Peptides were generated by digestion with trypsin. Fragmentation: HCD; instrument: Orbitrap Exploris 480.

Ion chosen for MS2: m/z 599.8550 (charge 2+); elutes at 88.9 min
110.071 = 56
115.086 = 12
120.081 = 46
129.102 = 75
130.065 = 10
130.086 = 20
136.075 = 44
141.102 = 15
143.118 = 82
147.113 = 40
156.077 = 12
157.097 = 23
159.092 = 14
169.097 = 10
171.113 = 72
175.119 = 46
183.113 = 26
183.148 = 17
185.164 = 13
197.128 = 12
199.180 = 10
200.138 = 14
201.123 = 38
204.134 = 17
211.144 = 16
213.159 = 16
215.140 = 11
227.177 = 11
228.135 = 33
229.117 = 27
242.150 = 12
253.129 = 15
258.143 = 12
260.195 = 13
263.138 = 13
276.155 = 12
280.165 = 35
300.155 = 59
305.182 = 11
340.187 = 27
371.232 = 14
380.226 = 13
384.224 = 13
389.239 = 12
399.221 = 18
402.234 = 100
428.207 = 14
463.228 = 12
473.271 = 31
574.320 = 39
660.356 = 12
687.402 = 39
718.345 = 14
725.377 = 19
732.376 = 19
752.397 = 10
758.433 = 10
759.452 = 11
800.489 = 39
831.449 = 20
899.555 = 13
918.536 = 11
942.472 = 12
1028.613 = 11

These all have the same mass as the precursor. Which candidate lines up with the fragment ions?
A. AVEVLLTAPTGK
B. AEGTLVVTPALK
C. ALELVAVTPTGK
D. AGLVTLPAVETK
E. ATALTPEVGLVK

Final answer: A, AVEVLLTAPTGK. Series b and y, matched ions: 12 for A, 2 for B, 4 for C, 2 for D and 2 for E.

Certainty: very strong
Peak annotations:
| m/z | ion |
|---|---|
| 129.10 | y1-H2O |
| 130.09 | y1-NH3 |
| 143.12 | a2 |
| 147.11 | y1 |
| 171.11 | b2 |
| 204.13 | y2 |
| 300.16 | b3 |
| 305.18 | y3 |
| 384.22 | y4-H2O |
| 399.22 | b4 |
| 402.23 | y4 |
| 473.27 | y5 |
| 574.32 | y6 |
| 687.40 | y7 |
| 800.49 | y8 |
| 899.56 | y9 |
Probable co-eluting peptide: AAVQVLDDIEK/2 at m/z 600.83, with b3 242.15, y2 276.16, y3 389.24, y6 732.38, y7 831.45